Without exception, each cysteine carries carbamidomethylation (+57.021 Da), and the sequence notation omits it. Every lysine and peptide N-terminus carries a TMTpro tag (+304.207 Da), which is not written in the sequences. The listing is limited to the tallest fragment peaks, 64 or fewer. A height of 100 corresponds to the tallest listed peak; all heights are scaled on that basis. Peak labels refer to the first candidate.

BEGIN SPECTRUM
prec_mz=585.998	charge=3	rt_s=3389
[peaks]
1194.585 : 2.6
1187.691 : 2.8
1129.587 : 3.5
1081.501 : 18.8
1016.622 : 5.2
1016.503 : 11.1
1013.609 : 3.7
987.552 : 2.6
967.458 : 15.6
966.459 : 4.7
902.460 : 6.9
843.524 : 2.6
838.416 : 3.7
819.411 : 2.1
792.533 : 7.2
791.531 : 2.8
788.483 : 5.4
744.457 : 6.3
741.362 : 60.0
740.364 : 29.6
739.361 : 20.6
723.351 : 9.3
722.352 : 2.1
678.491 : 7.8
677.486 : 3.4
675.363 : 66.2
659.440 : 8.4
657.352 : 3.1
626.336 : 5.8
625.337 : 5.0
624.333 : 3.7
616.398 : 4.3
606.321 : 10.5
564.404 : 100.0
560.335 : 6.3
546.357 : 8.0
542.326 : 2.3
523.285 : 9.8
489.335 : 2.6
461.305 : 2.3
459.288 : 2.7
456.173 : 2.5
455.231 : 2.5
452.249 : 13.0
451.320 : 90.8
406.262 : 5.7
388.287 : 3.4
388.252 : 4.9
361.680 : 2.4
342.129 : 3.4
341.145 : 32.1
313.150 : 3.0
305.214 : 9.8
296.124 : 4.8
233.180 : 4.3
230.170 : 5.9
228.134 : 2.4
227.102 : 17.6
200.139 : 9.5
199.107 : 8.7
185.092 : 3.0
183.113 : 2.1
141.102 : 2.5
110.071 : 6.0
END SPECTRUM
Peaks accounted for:
y1 +K: 451.320
y2 +I: 564.404
y3 +I: 677.486
y4 +N: 791.531
b1 +M[Oxidation]: 452.249
b2 +A: 523.285
b3 +T: 624.333
b4 +D: 739.361
b2-CH4SO: 459.288
b3-CH4SO: 560.335
b3-H2O: 606.321
b4-CH4SO: 675.363
int(PEN): 341.145
int(DPE): 342.129
int(DPEN): 456.173
tag ion: 305.214
Peptide: M[Oxidation]ATDPENIIK
Match confidence: 0.99
Calculated mass: 1754.9734 Da | Share of listed intensity explained: 52% | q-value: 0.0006 | Taxon: Rattus norvegicus | Precursor neutral mass: 1754.972 Da

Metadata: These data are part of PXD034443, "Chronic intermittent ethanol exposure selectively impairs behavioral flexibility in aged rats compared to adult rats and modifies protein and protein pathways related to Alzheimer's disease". Organism(s): Rattus norvegicus. Conditions of this sample: material: hippocampus; time: aged (70 weeks old at start); tmt mix: ethanol gavage and water gavage rats; fraction: 20. Proteolysis: trypsin. Acquisition was done on Q Exactive HF.